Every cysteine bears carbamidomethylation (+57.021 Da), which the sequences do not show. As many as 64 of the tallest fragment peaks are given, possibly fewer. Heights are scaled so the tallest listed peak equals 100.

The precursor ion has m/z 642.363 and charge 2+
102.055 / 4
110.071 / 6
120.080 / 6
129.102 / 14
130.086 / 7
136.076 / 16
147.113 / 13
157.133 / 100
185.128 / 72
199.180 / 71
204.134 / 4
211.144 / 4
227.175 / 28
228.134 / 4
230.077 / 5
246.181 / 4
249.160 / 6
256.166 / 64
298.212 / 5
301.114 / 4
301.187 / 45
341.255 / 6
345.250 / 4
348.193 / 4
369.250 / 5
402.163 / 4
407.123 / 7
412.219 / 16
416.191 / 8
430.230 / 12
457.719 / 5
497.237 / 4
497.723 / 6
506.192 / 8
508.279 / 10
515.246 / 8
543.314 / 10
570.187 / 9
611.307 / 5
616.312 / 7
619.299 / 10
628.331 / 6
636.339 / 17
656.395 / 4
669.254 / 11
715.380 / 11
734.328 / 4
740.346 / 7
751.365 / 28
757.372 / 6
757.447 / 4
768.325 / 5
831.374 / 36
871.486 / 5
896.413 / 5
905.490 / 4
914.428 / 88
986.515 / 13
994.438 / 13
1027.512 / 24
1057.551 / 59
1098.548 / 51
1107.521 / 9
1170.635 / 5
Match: IIADNTLIEPGK
Confidence: very strong
Chemical formula: C57H98N14O19
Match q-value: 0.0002
Neutral mass: 1282.711 Da
Cleavage: one end was not made by the enzyme
Residues whose order the peaks leave open: none
Fragment ions: 147.113 [y1], 204.134 [y2], 301.187 [y3], 430.230 [y4], 543.314 [y5], 656.395 [y6], 757.447 [y7], 871.486 [y8], 986.515 [y9], 1057.551 [y10], 1170.635 [y11], 227.175 [b2], 298.212 [b3], 628.331 [b6], 129.102 [y1-H2O], 130.086 [y1-NH3], 412.219 [y4-H2O], 611.307 [b6-NH3], 199.180 [a2], 301.114 [int(ADN)], 402.163 [int(ADNT)], 102.055 [immonium E]

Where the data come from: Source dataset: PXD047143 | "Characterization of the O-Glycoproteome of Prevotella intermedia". Sample from Prevotella intermedia ATCC 25611 = DSM 20706. Sample details: strain: ATCC 25611. The peptides come from proteins digested with trypsin. The instrument in this experiment was Orbitrap Fusion Lumos.